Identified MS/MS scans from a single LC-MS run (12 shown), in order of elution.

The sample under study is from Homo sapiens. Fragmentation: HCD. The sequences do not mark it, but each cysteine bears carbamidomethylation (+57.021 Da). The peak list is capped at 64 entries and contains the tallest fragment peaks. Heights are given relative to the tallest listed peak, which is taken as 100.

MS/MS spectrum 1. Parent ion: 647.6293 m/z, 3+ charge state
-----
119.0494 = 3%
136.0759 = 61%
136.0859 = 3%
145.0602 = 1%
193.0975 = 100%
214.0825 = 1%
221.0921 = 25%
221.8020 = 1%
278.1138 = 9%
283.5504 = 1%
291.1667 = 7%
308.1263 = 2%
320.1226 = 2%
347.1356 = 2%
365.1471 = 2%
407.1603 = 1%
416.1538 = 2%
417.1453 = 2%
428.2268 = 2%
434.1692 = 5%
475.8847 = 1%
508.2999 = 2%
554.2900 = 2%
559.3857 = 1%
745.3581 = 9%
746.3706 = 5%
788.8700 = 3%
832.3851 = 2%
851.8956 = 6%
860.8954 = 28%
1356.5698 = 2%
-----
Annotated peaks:
mz,ion
291.1667,y3 +GSK
428.2268,y4 +H
745.3581,y13 2+
788.8700,y14 2+ +S
832.3851,y15 2+ +S
860.8954,y16 2+ +G
221.0921,b2 +GY
278.1138,b3 +G
365.1471,b4 +S
851.8956,y16-H2O 2+
347.1356,b4-H2O
434.1692,b5-H2O
193.0975,a2
145.0602,internal-GS
308.1263,internal-YGS
136.0759,imm(Y)
Best match: GYGSSPTFSQTDREHGSK [90%]
Elemental formula: C81H121N25O31; Calculated mass: 1939.8660 Da; Bonds covered: 6 of 17; Observed mass: 1939.866 Da

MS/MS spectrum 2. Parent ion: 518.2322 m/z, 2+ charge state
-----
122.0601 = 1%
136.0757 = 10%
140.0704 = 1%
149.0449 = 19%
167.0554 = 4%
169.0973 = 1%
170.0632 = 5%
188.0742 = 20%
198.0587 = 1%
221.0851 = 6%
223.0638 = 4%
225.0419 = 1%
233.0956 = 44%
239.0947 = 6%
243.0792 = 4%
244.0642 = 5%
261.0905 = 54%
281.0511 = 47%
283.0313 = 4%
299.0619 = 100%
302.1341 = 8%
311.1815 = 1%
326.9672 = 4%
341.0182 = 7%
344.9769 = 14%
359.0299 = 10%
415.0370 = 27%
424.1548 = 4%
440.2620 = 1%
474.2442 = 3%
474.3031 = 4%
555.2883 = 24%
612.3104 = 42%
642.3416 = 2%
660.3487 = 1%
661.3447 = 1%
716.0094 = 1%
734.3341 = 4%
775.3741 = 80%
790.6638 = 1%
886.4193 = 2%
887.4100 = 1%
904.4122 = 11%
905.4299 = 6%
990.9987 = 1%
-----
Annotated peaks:
mz,ion
302.1341,y3 +PAD
555.2883,y5 +PR
612.3104,y6 +G
775.3741,y7 +Y
904.4122,y8 +E
261.0905,b2 +ME
424.1548,b3 +Y
734.3341,b6 +GPR
243.0792,b2-H2O
233.0956,a2
169.0973,internal-PA
311.1815,internal-GPR
474.2442,internal-YGPR
136.0757,imm(Y)
Best match: MEYGPRPAD [99%]
Elemental formula: C44H66N12O15S; Calculated mass: 1034.4491 Da; Bonds covered: 5 of 8; Observed mass: 1034.450 Da

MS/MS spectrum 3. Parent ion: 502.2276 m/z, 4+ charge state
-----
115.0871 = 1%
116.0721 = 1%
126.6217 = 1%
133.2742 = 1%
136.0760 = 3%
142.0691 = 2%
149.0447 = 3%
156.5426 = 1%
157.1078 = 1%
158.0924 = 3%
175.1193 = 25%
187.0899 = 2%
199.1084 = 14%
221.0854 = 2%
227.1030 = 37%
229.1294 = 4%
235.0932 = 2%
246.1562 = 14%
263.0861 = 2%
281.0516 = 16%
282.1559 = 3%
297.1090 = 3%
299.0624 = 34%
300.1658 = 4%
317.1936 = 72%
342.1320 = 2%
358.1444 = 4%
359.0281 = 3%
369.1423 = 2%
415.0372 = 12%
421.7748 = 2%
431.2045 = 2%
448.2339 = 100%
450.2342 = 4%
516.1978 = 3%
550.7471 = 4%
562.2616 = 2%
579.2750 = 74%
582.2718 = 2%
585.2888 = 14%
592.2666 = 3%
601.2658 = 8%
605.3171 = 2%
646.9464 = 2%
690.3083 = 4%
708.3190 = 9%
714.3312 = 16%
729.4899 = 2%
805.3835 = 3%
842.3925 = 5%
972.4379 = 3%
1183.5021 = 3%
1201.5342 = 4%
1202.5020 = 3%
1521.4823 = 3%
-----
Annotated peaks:
mz,ion
175.1193,y1 +R
246.1562,y2 +A
317.1936,y3 +A
579.2750,y5 +MM
708.3190,y6 +E
448.2339,b3 +RQY
585.2888,b4 +H
714.3312,b5 +E
842.3925,b6 +Q
550.7471,b8 2+ +EE
1201.5342,b9 +T
601.2658,b9 2+
157.1078,y1-H2O
158.0924,y1-NH3
229.1294,y2-NH3
300.1658,y3-NH3
690.3083,y6-H2O
431.2045,b3-NH3
592.2666,b9-H2O 2+
199.1084,internal-TP
227.1030,internal-PE
358.1444,internal-PEM
516.1978,internal-EQEE
136.0760,imm(Y)
Best match: RQYHEQEETPEMMAAR [99%]
Elemental formula: C82H128N26O29S2; Calculated mass: 2004.8782 Da; Bonds covered: 11 of 15; Observed mass: 2004.881 Da

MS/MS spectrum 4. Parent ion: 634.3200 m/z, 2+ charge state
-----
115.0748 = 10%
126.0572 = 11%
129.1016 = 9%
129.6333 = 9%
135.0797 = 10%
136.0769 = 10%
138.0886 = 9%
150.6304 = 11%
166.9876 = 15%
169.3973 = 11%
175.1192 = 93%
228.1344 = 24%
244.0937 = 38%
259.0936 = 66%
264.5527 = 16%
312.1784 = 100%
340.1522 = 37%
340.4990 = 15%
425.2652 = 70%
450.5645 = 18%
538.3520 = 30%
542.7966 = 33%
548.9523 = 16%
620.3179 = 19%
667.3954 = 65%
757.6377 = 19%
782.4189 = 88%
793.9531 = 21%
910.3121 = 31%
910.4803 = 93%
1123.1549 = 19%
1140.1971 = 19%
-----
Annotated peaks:
mz,ion
175.1192,y1 +R
312.1784,y2 +H
425.2652,y3 +I
538.3520,y4 +L
667.3954,y5 +E
782.4189,y6 +D
910.4803,y7 +Q
259.0936,b2 +EE
340.1522,b3-H2O
228.1344,internal-VQ
244.0937,internal-QD
Best match: EEVQDELIHR [99%]
Elemental formula: C53H86N16O20; Calculated mass: 1266.6204 Da; Bonds covered: 8 of 9; Observed mass: 1266.625 Da

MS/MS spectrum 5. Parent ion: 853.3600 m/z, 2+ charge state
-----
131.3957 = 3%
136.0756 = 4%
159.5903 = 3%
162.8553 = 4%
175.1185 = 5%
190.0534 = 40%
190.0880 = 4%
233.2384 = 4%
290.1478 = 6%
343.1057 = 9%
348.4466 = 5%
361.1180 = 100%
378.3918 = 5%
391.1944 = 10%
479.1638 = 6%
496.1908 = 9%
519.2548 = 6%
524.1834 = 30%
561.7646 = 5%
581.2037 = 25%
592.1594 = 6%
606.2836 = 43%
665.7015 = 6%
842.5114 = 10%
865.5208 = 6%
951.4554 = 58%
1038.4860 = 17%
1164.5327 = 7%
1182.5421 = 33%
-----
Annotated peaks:
mz,ion
175.1185,y1 +R
290.1478,y2 +D
391.1944,y3 +T
519.2548,y4 +Q
606.2836,y5 +S
951.4554,y8 +PTF
1038.4860,y9 +S
1182.5421,y11 +GS
190.0534,b1 +[+42.0106]-M[+15.9949]
361.1180,b3 +NG
524.1834,b4 +Y
581.2037,b5 +G
1164.5327,y11-H2O
343.1057,b3-H2O
496.1908,a4
136.0756,imm(Y)
Best match: [+42.0106]-M[+15.9949]NGYGSSPTFSQTDR [99%]
Elemental formula: C70H104N20O28S; Calculated mass: 1704.7050 Da; Bonds covered: 11 of 14; Observed mass: 1704.705 Da

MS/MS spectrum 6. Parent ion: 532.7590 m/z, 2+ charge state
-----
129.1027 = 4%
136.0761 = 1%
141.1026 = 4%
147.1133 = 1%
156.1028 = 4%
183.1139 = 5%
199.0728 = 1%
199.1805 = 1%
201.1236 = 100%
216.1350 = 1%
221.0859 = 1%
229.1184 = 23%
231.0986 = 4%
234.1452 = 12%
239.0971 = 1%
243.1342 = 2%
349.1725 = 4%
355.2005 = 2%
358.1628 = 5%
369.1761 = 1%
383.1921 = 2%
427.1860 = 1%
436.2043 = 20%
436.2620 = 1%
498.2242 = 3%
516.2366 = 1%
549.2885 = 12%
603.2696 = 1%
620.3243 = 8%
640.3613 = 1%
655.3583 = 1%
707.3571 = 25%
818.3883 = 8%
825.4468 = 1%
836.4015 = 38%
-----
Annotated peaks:
mz,ion
147.1133,y1 +K
234.1452,y2 +S
349.1725,y3 +D
436.2043,y4 +S
549.2885,y5 +I
620.3243,y6 +A
707.3571,y7 +S
836.4015,y8 +E
229.1184,b2 +DI
358.1628,b3 +E
129.1027,y1-H2O
216.1350,y2-H2O
818.3883,y8-H2O
427.1860,b4-H2O
498.2242,b5-H2O
201.1236,a2
243.1342,internal-IE
Best match: DIESAISDSK [99%]
Elemental formula: C43H73N11O20; Calculated mass: 1063.5033 Da; Bonds covered: 8 of 9; Observed mass: 1063.503 Da

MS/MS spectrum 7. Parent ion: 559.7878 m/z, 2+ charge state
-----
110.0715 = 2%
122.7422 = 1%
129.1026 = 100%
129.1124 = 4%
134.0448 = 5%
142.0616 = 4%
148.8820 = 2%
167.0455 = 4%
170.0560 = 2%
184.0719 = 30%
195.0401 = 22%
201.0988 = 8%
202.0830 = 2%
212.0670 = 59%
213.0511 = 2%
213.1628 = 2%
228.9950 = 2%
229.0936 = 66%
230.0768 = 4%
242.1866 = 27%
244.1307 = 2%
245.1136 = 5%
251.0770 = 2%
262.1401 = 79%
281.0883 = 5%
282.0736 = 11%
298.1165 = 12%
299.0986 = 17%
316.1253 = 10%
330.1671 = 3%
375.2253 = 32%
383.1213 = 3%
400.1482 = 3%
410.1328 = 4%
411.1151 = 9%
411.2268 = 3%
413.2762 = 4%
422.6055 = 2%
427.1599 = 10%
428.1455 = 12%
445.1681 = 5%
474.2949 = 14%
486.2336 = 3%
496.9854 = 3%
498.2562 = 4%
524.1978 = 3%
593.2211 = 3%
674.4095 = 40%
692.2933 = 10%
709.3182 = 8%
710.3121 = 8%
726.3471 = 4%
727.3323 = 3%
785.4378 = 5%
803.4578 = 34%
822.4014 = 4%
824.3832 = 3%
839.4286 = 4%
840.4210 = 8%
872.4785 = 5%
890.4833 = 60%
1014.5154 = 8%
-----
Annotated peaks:
mz,ion
134.0448,y1 +D
262.1401,y2 +K
375.2253,y3 +L
474.2949,y4 +V
674.4095,y6 +LS
803.4578,y7 +E
890.4833,y8 +S
229.0936,b2 +NN
316.1253,b3 +S
445.1681,b4 +E
244.1307,y2-H2O
245.1136,y2-NH3
785.4378,y7-H2O
872.4785,y8-H2O
212.0670,b2-NH3
298.1165,b3-H2O
299.0986,b3-NH3
427.1599,b4-H2O
428.1455,b4-NH3
726.3471,b7-H2O
727.3323,b7-NH3
839.4286,b8-H2O
201.0988,a2
184.0719,internal-NS-H2O
202.0830,internal-NS
242.1866,internal-LK
330.1671,internal-SEL
413.2762,internal-LSVL
Best match: NNSELSVLKD [99%]
Elemental formula: C46H79N13O19; Calculated mass: 1117.5615 Da; Bonds covered: 7 of 9; Observed mass: 1117.561 Da

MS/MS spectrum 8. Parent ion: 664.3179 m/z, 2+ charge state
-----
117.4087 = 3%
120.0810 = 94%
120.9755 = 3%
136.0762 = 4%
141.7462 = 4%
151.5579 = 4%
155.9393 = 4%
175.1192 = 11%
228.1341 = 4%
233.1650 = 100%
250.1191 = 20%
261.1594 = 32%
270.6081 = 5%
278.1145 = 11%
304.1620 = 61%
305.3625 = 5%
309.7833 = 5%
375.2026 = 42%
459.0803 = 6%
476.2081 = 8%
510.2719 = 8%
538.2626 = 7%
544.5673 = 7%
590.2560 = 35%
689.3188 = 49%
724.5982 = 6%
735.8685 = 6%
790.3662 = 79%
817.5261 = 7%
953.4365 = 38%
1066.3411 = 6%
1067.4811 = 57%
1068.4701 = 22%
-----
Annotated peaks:
mz,ion
175.1192,y1 +R
304.1620,y2 +E
476.2081,y4 +GD
590.2560,y5 +N
689.3188,y6 +V
790.3662,y7 +T
953.4365,y8 +Y
1067.4811,y9 +N
261.1594,b2 +FL
375.2026,b3 +N
538.2626,b4 +Y
233.1650,a2
510.2719,a4
228.1341,internal-LN
250.1191,internal-NY-CO
278.1145,internal-NY
120.0810,imm(F)
136.0762,imm(Y)
Best match: FLNYTVNGDER [99%]
Elemental formula: C58H86N16O20; Calculated mass: 1326.6204 Da; Bonds covered: 8 of 10; Observed mass: 1326.621 Da

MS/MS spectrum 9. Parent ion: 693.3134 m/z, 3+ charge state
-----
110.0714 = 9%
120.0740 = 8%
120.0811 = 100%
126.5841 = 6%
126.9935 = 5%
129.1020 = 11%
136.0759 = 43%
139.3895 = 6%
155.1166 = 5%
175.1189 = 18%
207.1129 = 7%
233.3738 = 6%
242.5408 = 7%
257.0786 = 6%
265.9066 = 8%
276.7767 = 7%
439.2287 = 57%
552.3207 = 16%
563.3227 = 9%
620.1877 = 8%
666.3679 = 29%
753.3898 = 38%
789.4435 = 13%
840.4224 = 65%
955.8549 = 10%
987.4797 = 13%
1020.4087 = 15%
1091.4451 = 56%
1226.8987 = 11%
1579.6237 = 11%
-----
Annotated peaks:
mz,ion
175.1189,y1 +R
439.2287,y3 +YT
552.3207,y4 +I
753.3898,y6 +SN
840.4224,y7 +S
987.4797,y8 +F
1020.4087,b9
1091.4451,b10 +A
110.0714,imm(H)
120.0811,imm(F)
136.0759,imm(Y)
Best match: SEYHPADGYAFSSNIYTR [90%]
Elemental formula: C93H128N24O31; Calculated mass: 2076.9177 Da; Bonds covered: 7 of 17; Observed mass: 2076.918 Da

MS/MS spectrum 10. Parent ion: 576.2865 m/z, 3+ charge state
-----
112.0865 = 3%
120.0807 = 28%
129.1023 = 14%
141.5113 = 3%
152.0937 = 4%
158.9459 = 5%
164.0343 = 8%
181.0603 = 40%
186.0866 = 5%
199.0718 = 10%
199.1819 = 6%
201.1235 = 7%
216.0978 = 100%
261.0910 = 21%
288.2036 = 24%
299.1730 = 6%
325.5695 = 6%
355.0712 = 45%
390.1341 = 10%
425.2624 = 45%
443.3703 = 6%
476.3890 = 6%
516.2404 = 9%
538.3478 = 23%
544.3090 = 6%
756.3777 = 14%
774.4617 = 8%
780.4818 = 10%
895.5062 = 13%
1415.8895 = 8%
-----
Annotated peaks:
mz,ion
288.2036,y2 +RL
425.2624,y3 +H
538.3478,y4 +I
780.4818,y6 +EL
895.5062,y7 +D
756.3777,y12 2+
216.0978,b2 +SQ
199.0718,b2-NH3
261.0910,internal-ME
390.1341,internal-MEE
112.0865,imm(R-NH3)
Best match: SQMEEVQDELIHRL [90%]
Elemental formula: C72H119N21O26S; Calculated mass: 1725.8356 Da; Bonds covered: 6 of 13; Observed mass: 1725.838 Da

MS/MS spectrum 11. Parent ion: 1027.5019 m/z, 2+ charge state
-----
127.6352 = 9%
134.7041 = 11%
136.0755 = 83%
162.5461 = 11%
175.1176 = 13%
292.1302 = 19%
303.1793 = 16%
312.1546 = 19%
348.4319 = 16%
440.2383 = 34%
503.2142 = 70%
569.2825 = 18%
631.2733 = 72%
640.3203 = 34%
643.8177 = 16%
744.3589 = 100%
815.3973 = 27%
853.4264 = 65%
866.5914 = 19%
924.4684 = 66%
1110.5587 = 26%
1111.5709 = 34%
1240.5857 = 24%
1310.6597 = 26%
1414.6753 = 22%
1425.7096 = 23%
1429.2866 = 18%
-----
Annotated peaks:
mz,ion
175.1176,y1 +R
303.1793,y2 +Q
440.2383,y3 +H
569.2825,y4 +E
640.3203,y5 +A
853.4264,y7 +NV
924.4684,y8 +A
1110.5587,y10 +SV
1310.6597,y12 +AE
503.2142,b4
631.2733,b5 +Q
744.3589,b6 +L
815.3973,b7 +A
1414.6753,b13
312.1546,a3
292.1302,internal-YQ
136.0755,imm(Y)
1111.5709,y10 isotope
Best match: [-17.0265]-QDLYQLAESVANVAEHQR [99%]
Elemental formula: C88H136N26O31; Calculated mass: 2052.9865 Da; Bonds covered: 12 of 17; Observed mass: 2052.989 Da

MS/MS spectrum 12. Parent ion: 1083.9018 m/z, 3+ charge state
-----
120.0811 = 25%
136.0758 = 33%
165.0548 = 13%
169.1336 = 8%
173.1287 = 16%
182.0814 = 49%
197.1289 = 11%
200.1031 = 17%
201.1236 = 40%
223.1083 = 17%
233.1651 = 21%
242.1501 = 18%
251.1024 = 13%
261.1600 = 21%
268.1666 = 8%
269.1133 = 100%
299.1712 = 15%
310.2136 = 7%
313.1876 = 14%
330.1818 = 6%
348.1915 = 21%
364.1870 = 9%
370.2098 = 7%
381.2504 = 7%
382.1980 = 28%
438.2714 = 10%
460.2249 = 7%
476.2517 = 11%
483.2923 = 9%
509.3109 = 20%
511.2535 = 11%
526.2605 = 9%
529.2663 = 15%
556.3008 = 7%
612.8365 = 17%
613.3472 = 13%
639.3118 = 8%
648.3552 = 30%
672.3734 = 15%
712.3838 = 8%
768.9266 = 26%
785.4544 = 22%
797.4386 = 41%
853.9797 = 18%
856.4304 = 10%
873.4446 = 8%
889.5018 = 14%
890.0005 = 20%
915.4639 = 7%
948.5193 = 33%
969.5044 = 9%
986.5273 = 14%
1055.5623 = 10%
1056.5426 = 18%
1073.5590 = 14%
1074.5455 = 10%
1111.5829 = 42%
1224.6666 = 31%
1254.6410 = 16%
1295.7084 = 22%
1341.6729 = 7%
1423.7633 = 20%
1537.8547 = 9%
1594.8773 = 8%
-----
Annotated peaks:
mz,ion
182.0814,y1 +Y
269.1133,y2 +S
382.1980,y3 +L
529.2663,y4 +F
1254.6410,y11
1341.6729,y12 +S
268.1666,b3 +APV
381.2504,b4 +L
509.3109,b5 +Q
672.3734,b6 +Y
785.4544,b7 +L
948.5193,b8 +Y
1111.5829,b9 +Y
1224.6666,b10 +L
1295.7084,b11 +A
1423.7633,b12 +Q
251.1024,y2-H2O
364.1870,y3-H2O
511.2535,y4-H2O
169.1336,internal-PV-CO
173.1287,internal-LS-CO
197.1289,internal-PV
200.1031,internal-AQ
201.1236,internal-LS
233.1651,internal-LF-CO
242.1501,internal-LQ
261.1600,internal-LF
299.1712,internal-QIG
310.2136,internal-PVL
313.1876,internal-LAQ
348.1915,internal-YLA
370.2098,internal-AQIG
438.2714,internal-PVLQ
476.2517,internal-YLAQ
526.2605,internal-PLSNN
120.0811,imm(F)
136.0758,imm(Y)
Best match: APVLQYLYYLAQIGIAMSPLSNNSLFLSY [99%]
Elemental formula: C154H233N33O42S; Calculated mass: 3248.6832 Da; Bonds covered: 16 of 28; Observed mass: 3248.684 Da